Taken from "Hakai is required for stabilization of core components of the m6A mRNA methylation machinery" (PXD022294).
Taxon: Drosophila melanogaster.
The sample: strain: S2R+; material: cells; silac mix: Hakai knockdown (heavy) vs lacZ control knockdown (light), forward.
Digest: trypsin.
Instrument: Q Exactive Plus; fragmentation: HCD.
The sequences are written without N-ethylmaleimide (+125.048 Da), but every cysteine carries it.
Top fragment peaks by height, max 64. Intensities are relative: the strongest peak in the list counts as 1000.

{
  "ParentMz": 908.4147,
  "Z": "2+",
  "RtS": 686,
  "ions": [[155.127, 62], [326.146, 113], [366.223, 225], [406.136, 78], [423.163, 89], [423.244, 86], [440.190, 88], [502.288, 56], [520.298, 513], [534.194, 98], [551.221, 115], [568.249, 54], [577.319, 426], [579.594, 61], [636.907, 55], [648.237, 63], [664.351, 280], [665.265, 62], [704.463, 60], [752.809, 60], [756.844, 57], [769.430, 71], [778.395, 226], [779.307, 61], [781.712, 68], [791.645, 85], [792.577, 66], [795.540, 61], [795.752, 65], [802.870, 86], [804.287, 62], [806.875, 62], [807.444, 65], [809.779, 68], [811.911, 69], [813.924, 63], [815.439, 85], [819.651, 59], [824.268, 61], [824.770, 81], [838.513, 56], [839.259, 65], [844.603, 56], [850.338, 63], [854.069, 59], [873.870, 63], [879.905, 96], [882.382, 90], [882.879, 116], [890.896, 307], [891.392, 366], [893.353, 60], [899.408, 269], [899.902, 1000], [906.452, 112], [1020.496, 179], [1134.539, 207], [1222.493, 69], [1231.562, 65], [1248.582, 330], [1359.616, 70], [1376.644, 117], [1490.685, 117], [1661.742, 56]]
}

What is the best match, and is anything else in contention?
GPGNNQNNNQNSGPGPNK(+8.01) [99%]

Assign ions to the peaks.
parent-NH3++ = 899.902; y5 = 520.298; y6 = 577.319; y12 = 1248.582; y7 = 664.351; parent-H2O++ = 899.408; y8 = 778.395; y3 = 366.223; y11 = 1134.539; y10 = 1020.496; y14 = 1490.685; y13 = 1376.644; b6-NH3 = 551.221; b4 = 326.146; y9 = 906.452; y17++ = 879.905; b5-NH3 = 423.163; b5 = 440.190; y15++ = 802.870; y4 = 423.244; y13-NH3 = 1359.616; b12-NH3 = 1222.493; y12-NH3 = 1231.562; y1 = 155.127; b7-NH3 = 665.265; b8-NH3 = 779.307; b9-NH3 = 893.353; y16 = 1661.742; b6 = 568.249

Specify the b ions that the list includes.
b4, b5 and b6.

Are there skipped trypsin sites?
The peptide contains none.

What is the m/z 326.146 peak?
The peak at m/z 326.146 is the ion b4, which here means the first 4 residues (GPGN), charge 1+.